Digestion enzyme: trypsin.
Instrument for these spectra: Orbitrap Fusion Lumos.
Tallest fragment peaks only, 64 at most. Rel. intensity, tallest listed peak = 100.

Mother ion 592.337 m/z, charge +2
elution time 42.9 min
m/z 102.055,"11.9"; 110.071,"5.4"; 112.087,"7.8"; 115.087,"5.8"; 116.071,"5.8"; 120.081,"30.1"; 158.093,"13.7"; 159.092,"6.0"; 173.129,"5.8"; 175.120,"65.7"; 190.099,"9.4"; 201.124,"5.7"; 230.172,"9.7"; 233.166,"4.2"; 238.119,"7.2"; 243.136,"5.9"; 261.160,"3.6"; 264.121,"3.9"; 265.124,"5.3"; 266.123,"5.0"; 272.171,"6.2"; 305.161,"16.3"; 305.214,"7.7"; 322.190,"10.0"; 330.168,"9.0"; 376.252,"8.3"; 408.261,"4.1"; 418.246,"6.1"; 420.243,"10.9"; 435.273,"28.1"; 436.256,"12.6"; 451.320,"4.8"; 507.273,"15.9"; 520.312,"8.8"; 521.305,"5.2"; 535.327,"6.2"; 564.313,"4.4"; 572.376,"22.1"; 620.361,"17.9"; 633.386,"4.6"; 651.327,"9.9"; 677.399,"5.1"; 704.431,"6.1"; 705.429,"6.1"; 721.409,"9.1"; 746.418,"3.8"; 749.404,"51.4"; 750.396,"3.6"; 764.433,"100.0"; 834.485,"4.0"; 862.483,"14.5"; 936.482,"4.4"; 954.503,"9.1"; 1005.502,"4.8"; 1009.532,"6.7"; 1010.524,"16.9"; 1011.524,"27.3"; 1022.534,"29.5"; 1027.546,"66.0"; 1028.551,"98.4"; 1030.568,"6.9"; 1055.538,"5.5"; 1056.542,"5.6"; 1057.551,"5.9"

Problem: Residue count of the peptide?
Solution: Length: 7 residues.

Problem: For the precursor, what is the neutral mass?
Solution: Computed: 1182.659 Da. Method: (m/z − 1.00728) × 2.

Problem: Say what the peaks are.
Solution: 175.120: y1; 322.190: y2; 435.273: y3; 564.313: y4; 677.399: y5; 764.433: y6; 420.243: b1; 507.273: b2; 620.361: b3; 749.404: b4; 862.483: b5; 158.093: y1-NH3; 305.161: y2-NH3; 418.246: y3-NH3; 746.418: y6-H2O; 721.409: a4; 173.129: int SL-CO; 201.124: int SL; 233.166: int LF-CO; 243.136: int LE; 261.160: int LF; 330.168: int SLE; 102.055: imm(E); 112.087: imm(R-NH3); 120.081: imm(F); 305.214: intact tag

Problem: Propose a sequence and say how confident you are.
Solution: {"[TMTpro]-DSLELFR": "99%"}

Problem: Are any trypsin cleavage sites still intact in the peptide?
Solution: No.

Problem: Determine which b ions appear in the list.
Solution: b1, b2, b3, b4 and b5.

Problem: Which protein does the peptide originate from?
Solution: 26S proteasome non-ATPase regulatory subunit 5 (Psmd5, Q8BJY1), residues 394 to 400.

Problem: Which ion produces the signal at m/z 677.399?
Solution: The m/z 677.399 peak is y5, meaning the last 5 residues (LELFR), charge 1+.